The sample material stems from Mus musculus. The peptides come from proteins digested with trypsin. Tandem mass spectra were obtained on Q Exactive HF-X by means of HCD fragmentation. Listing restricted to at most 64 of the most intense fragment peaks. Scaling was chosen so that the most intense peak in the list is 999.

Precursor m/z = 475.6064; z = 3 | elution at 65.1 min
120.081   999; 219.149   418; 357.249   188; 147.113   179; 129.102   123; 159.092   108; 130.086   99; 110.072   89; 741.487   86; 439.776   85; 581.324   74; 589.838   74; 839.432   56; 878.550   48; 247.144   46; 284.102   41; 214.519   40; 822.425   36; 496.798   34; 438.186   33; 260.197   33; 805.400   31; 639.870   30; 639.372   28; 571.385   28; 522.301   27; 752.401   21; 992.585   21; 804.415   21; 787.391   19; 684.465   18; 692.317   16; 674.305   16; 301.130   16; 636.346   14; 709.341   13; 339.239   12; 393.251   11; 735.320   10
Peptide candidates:
1) FVWNHGITLPLK | 0.99
Mass error: -0.2 ppm | Bond coverage: 10 of 11 | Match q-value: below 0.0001 | Protein match: Transcription initiation factor TFIID subunit 7 (Taf7, Q9R1C0) | Location: 130-141 | Species: Mus musculus | Stretches of unproven order: T8-L9
Identified fragments: 110.072: immonium H; 120.081: immonium F; 129.102: y1-H2O+; 130.086: y1-NH3+; 147.113: y1+; 159.092: immonium W; 219.149: a2+; 247.144: b2+; 260.197: y2+; 301.130: int WN; 339.239: y3-H2O+; 357.249: y3+; 438.186: int WNH; 439.776: y8++; 496.798: y9++; 571.385: y5+; 581.324: y10-NH3++; 589.838: y10++; 639.372: y11++; 639.870: y11++ M+1; 684.465: y6+; 741.487: y7+; 878.550: y8+; 992.585: y9+